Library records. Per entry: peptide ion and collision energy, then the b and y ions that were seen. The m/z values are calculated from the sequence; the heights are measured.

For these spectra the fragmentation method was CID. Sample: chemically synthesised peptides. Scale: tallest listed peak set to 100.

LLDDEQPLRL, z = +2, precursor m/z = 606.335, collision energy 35
- 227.175 ... 10 b2+
- 288.203 ... 17 y2+
- 342.202 ... 5 b3+
- 401.287 ... 3 y3+
- 435.738 ... 2 y7++
- 457.229 ... 10 b4+
- 493.251 ... 7 y8++
- 498.340 ... 75 y4+
- 540.788 ... 100 b9++
- 549.793 ... 78 y9++
- 586.272 ... 8 b5+
- 626.398 ... 17 y5+
- 714.330 ... 27 b6+
- 755.441 ... 12 y6+
- 811.383 ... 2 b7+
- 870.468 ... 8 y7+
- 924.467 ... 10 b8+
- 985.495 ... 48 y8+
- 1080.568 ... 5 b9+
- 1098.579 ... 2 y9+

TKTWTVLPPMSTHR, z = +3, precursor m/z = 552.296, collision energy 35
- 175.119 ... 5 y1+
- 230.150 ... 5 b2+
- 259.142 ... 1 b4++
- 312.178 ... 2 y2+
- 316.153 ... 1 y5++
- 331.198 ... 4 b3+
- 359.200 ... 7 b6++
- 364.679 ... 6 y6++
- 413.226 ... 100 y3+
- 415.742 ... 6 b7++
- 464.269 ... 9 b8++
- 469.747 ... 13 y8++
- 500.258 ... 11 y4+
- 512.795 ... 4 b9++
- 517.277 ... 8 b4+
- 519.282 ... 3 y9++
- 569.805 ... 5 y10++
- 578.315 ... 4 b10++
- 618.325 ... 5 b5+
- 621.831 ... 4 b11++
- 631.298 ... 6 y5+
- 662.845 ... 8 y11++
- 672.355 ... 5 b12++
- 713.369 ... 29 y12++
- 717.393 ... 18 b6+
- 728.351 ... 31 y6+
- 740.884 ... 5 b13++
- 777.417 ... 2 y13++
- 825.404 ... 39 y7+
- 830.477 ... 46 b7+
- 938.488 ... 3 y8+

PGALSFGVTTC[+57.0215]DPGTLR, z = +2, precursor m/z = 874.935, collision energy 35
- 339.203 ... 4 b4+
- 426.235 ... 3 b5+
- 543.325 ... 100 y5+
- 573.303 ... 3 b6+
- 630.325 ... 2 b7+
- 658.352 ... 3 y6+
- 729.393 ... 11 b8+
- 818.383 ... 8 y7+
- 830.441 ... 5 b9+
- 919.430 ... 12 y8+
- 931.488 ... 2 b10+
- 1020.478 ... 37 y9+
- 1091.519 ... 2 b11+
- 1119.546 ... 8 y10+
- 1176.568 ... 32 y11+
- 1206.546 ... 79 b12+
- 1323.636 ... 15 y12+
- 1410.668 ... 13 y13+
- 1523.752 ... 1 y14+
- 1574.752 ... 2 b16+

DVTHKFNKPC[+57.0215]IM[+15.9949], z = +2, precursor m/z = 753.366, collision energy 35
- 279.137 ... 9 y2+
- 316.150 ... 2 b3+
- 389.683 ... 2 y6++
- 421.711 ... 2 b7++
- 439.168 ... 4 y3+
- 453.209 ... 20 b4+
- 463.217 ... 2 y7++
- 527.265 ... 8 y8++
- 534.285 ... 2 b9++
- 536.221 ... 84 y4+
- 581.304 ... 47 b5+
- 595.794 ... 30 y9++
- 614.301 ... 18 b10++
- 646.318 ... 49 y10++
- 664.316 ... 29 y5+
- 670.843 ... 100 b11++
- 695.852 ... 44 y11++
- 728.373 ... 25 b6+
- 778.359 ... 24 y6+
- 842.416 ... 25 b7+
- 925.427 ... 85 y7+
- 970.510 ... 65 b8+
- 1053.522 ... 40 y8+
- 1067.563 ... 2 b9+
- 1190.581 ... 4 y9+
- 1227.594 ... 5 b10+
- 1291.629 ... 2 y10+
- 1340.678 ... 4 b11+

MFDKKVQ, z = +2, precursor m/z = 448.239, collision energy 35
- 147.076 ... 12 y1+
- 246.145 ... 8 y2+
- 251.671 ... 10 y4++
- 279.116 ... 21 b2+
- 309.184 ... 12 y5++
- 374.240 ... 31 y3+
- 375.204 ... 5 b6++
- 382.719 ... 70 y6++
- 394.143 ... 19 b3+
- 502.335 ... 35 y4+
- 522.238 ... 2 b4+
- 617.362 ... 100 y5+
- 650.333 ... 8 b5+
- 749.401 ... 24 b6+
- 764.430 ... 31 y6+

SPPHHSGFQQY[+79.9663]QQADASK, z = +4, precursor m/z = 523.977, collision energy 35
- 185.092 ... 2 b2+
- 234.145 ... 4 y2+
- 246.127 ... 3 y5++
- 305.182 ... 7 y3+
- 310.156 ... 5 y6++
- 322.151 ... 1 b6++
- 325.819 ... 1 b9+++
- 368.505 ... 2 b10+++
- 374.185 ... 5 y7++
- 419.204 ... 2 b4+
- 420.209 ... 38 y4+
- 424.196 ... 4 b8++
- 449.515 ... 62 b11+++
- 488.225 ... 21 b9++
- 491.246 ... 78 y5+
- 492.202 ... 100 b12+++
- 495.700 ... 11 y8++
- 534.888 ... 23 b13+++
- 552.255 ... 36 b10++
- 558.902 ... 46 y14+++
- 596.909 ... 5 b15+++
- 604.588 ... 4 y15+++
- 619.305 ... 43 y6+
- 620.588 ... 12 b16+++
- 623.759 ... 2 y10++
- 636.939 ... 15 y16+++
- 643.295 ... 3 b6+
- 649.599 ... 3 b17+++
- 669.290 ... 1 y17+++
- 673.769 ... 46 b11++
- 737.799 ... 20 b12++
- 747.363 ... 14 y7+
- 801.828 ... 19 b13++
- 837.346 ... 2 b14++
- 894.860 ... 1 b15++
- 990.393 ... 1 y8+

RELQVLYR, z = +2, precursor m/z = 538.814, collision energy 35
- 175.119 ... 41 y1+
- 264.150 ... 1 b4++
- 286.151 ... 9 b2+
- 313.685 ... 2 b5++
- 338.182 ... 9 y2+
- 339.700 ... 2 y5++
- 370.227 ... 2 b6++
- 399.235 ... 5 b3+
- 451.266 ... 12 y3+
- 527.294 ... 22 b4+
- 550.335 ... 11 y4+
- 626.362 ... 54 b5+
- 678.393 ... 14 y5+
- 739.446 ... 100 b6+
- 791.477 ... 53 y6+
- 902.509 ... 100 b7+
- 920.520 ... 62 y7+

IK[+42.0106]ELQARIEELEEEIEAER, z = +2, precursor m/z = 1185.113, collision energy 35
- 375.199 ... 16 y3+
- 413.239 ... 10 b3+
- 504.241 ... 5 y4+
- 526.324 ... 5 b4+
- 562.327 ... 1 b9++
- 617.325 ... 40 y5+
- 626.848 ... 4 b10++
- 654.382 ... 3 b5+
- 683.390 ... 3 b11++
- 688.315 ... 2 y11++
- 725.419 ... 4 b6+
- 746.368 ... 31 y6+
- 747.912 ... 3 b12++
- 812.433 ... 3 b13++
- 822.907 ... 6 y13++
- 858.426 ... 13 y14++
- 875.411 ... 44 y7+
- 876.954 ... 1 b14++
- 881.520 ... 18 b7+
- 922.455 ... 5 y15++
- 933.496 ... 2 b15++
- 978.997 ... 100 y16++
- 994.604 ... 14 b8+
- 998.018 ... 2 b16++
- 1004.453 ... 18 y8+
- 1043.519 ... 10 y17++
- 1098.057 ... 2 b18++
- 1117.537 ... 68 y9+
- 1123.647 ... 72 b9+
- 1128.571 ... 13 y18++
- 1246.580 ... 59 y10+
- 1252.690 ... 69 b10+
- 1365.774 ... 22 b11+
- 1375.622 ... 28 y11+
- 1488.706 ... 48 y12+
- 1494.816 ... 56 b12+
- 1623.859 ... 46 b13+
- 1715.845 ... 1 y14+
- 1752.901 ... 58 b14+
- 1865.985 ... 15 b15+
- 1995.028 ... 45 b16+

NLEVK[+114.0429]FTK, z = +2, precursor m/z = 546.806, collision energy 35
- 228.134 ... 38 b2+
- 248.160 ... 6 y2+
- 319.187 ... 1 y4++
- 349.695 ... 1 b5++
- 357.177 ... 33 b3+
- 395.229 ... 21 y3+
- 423.229 ... 2 b6++
- 433.243 ... 9 y6++
- 456.245 ... 18 b4+
- 473.753 ... 4 b7++
- 489.785 ... 50 y7++
- 637.367 ... 43 y4+
- 698.383 ... 11 b5+
- 736.435 ... 59 y5+
- 845.452 ... 7 b6+
- 865.478 ... 100 y6+
- 946.499 ... 14 b7+
- 978.562 ... 2 y7+

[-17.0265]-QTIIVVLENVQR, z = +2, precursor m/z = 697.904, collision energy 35
- 303.178 ... 15 y2+
- 326.171 ... 3 b3+
- 402.246 ... 8 y3+
- 439.255 ... 43 b4+
- 478.780 ... 2 y8++
- 516.289 ... 36 y4+
- 535.322 ... 7 y9++
- 538.324 ... 86 b5+
- 591.864 ... 2 y10++
- 637.392 ... 98 b6+
- 645.331 ... 56 y5+
- 750.476 ... 37 b7+
- 758.416 ... 100 y6+
- 857.484 ... 76 y7+
- 879.519 ... 19 b8+
- 956.552 ... 31 y8+
- 993.562 ... 3 b9+
- 1069.636 ... 2 y9+
- 1092.630 ... 36 b10+
- 1220.688 ... 6 b11+

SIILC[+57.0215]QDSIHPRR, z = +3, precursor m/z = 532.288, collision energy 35
- 201.123 ... 8 b2+
- 314.207 ... 6 b3+
- 383.228 ... 2 y6++
- 427.292 ... 2 b4+
- 428.273 ... 1 y3+
- 440.741 ... 1 y7++
- 504.770 ... 5 y8++
- 584.786 ... 16 y9++
- 641.328 ... 44 y10++
- 697.870 ... 100 y11++

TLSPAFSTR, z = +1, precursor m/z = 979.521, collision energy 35
- 276.167 ... 1 y2+
- 302.171 ... 2 b3+
- 363.199 ... 18 y3+
- 399.224 ... 5 b4+
- 470.261 ... 8 b5+
- 510.267 ... 14 y4+
- 581.304 ... 28 y5+
- 617.329 ... 27 b6+
- 678.357 ... 100 y6+
- 704.361 ... 5 b7+
- 765.389 ... 36 y7+
- 805.409 ... 3 b8+
- 878.473 ... 23 y8+

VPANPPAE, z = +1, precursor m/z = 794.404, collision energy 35
- 316.150 ... 6 y3+
- 382.208 ... 7 b4+
- 413.203 ... 100 y4+
- 479.261 ... 5 b5+
- 527.246 ... 9 y5+
- 598.283 ... 1 y6+
- 647.351 ... 7 b7+
- 695.336 ... 8 y7+